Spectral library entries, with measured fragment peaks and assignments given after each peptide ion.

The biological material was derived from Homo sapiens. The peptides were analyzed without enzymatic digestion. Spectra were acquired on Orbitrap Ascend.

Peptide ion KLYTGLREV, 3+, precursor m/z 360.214
129.1022 <0.35>
136.0758 <0.42> "Imm-Y"
143.1181 <0.08>
197.1649 <0.11>
224.1758 <0.08> "b2-H2O"
225.1602 <0.07> "b2-NH3"
242.1860 <0.09> "b2"
247.1443 <0.14>
253.1660 <0.08>
261.1121 <0.08>
271.1331 <0.07>
279.1229 <0.09>
289.1084 <0.11>
289.1434 <0.17>
304.1617 <0.11>
307.1184 <0.22>
307.1541 <0.29>
325.1295 <0.16>
325.1649 <0.22>
327.2142 <0.08> "int. GLR"
342.0185 <0.31>
342.1692 <0.15>
382.2443 <0.09>
385.2198 <0.08> "y3-H2O"
386.2028 <0.12> "y3-NH3"
387.2385 <0.12> "b3-H2O"
388.2209 <0.07> "b3-NH3"
403.2299 <0.79> "y3"
405.2496 <0.21> "b3"
417.2453 <0.10>
456.2559 <0.07> "int. GLRE"
457.2301 <0.10>
474.2683 <0.10>
488.2871 <0.15> "b4-H2O"
516.3143 <0.61> "y4"
545.3082 <0.07> "b5-H2O"
563.3184 <0.16> "b5"
573.3356 <1.00> "y5"
593.2599 <0.09>
692.3745 <0.07>
Posterior probability: 0.99

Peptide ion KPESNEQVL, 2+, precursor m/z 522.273
129.1023 <0.04>
132.1020 <0.05> "y1"
149.0449 <0.03>
166.0535 <0.05>
183.1128 <0.02>
213.0874 <0.02>
226.1551 <0.02> "b2"
231.1703 <0.08> "y2"
240.0976 <0.02>
277.0855 <0.03>
281.0512 <0.05>
284.0488 <0.05>
299.0618 <0.02>
302.0606 <0.02>
329.1637 <0.02>
334.1566 <0.02> "b6-H2O 2+"
355.1970 <0.02> "b3"
398.1855 <0.02> "b7-H2O 2+"
434.2162 <0.02>
456.7257 <0.02> "b8 2+"
556.2728 <0.08> "b5"
563.0952 <0.08>
565.0887 <0.07>
599.1177 <0.03>
601.1124 <0.02>
637.2944 <0.03>
685.3171 <0.28> "b6"
702.3438 <0.19>
750.3811 <0.04>
778.3362 <0.02>
784.3412 <0.02>
795.3619 <0.03> "b7-H2O"
796.3473 <0.11> "b7-NH3"
813.3745 <1.00> "b7"
833.0630 <0.02>
835.0616 <0.06>
867.4203 <0.02>
895.4164 <0.06> "b8-NH3"
912.4431 <0.26> "b8"
1042.5211 <0.04>
Posterior probability: 0.99

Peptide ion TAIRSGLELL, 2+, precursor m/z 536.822
120.0808 <0.03>
132.1019 <0.04> "y1"
133.0856 <0.01>
136.0755 <0.02>
145.0973 <0.05> "a2"
173.0922 <0.03> "b2"
187.1079 <0.02>
197.1276 <0.01>
199.1806 <0.02>
215.1392 <0.02>
245.1863 <0.06> "y2"
249.1600 <0.01>
281.0510 <0.05>
299.0617 <0.02>
304.5308 <0.01>
336.7161 <0.01>
392.9681 <0.01>
405.7263 <0.01> "b8-H2O 2+"
415.0362 <0.01>
442.2760 <0.02> "b4"
457.2755 <0.02>
586.3271 <0.01> "b6"
622.8030 <0.01>
656.3736 <0.03>
671.4187 <0.03> "a7"
699.4145 <0.10> "b7"
787.4621 <0.02> "y7"
800.4658 <0.08> "a8"
828.4585 <1.00> "b8"
831.0712 <0.02>
886.5130 <0.02>
888.3792 <0.02>
900.5529 <0.07> "y8"
913.5507 <0.03> "a9"
941.5445 <0.27> "b9"
1022.1810 <0.01>
Posterior probability: 0.99